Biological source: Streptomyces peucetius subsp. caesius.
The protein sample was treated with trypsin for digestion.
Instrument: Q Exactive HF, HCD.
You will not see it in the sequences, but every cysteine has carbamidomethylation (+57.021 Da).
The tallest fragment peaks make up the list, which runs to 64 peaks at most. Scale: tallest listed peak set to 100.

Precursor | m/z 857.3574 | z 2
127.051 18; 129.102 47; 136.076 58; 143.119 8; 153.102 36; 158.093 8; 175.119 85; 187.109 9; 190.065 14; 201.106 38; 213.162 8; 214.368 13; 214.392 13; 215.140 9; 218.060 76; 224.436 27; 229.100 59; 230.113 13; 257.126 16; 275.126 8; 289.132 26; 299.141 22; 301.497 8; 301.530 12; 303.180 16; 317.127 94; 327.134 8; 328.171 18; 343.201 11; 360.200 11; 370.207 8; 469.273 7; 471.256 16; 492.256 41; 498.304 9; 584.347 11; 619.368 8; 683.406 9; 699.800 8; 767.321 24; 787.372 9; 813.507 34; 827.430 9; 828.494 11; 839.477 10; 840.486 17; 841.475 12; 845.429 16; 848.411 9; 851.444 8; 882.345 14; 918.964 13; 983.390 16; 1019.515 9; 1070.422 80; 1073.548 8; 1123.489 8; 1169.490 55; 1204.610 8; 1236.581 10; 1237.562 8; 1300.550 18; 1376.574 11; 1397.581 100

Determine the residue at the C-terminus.
R, arginine.

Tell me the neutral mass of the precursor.
It is 1712.700 Da, since (m/z − 1.00728) × 2 gives that value.

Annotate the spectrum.
- y1+ +R, 175.119
- y4+ +YGP, 492.256
- y6+ +CD, 767.321
- y7+ +D, 882.345
- y8+ +T, 983.390
- y9+ +S, 1070.422
- y10+ +V, 1169.490
- y12+ +PM, 1397.581
- b2+ +CG, 218.060
- b3+ +V, 317.127
- y1-NH3+, 158.093
- a2+, 190.065
- a3+, 289.132
- int. VS, 187.109
- int. PM-CO, 201.106
- int. PM, 229.100
- int. VPM, 328.171
- imm. Y, 136.076

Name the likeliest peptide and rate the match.
CGVPMVSTDCDYGPR
Conf.: 99%

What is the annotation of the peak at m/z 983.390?
m/z 983.390 = y8+; the last 8 residues (TDCDYGPR), charge 1+.

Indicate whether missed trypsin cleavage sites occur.
No missed sites.

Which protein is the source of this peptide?
D-inositol 3-phosphate glycosyltransferase (OGH68_11795, A0ABY6I8C1), residues 300 to 314.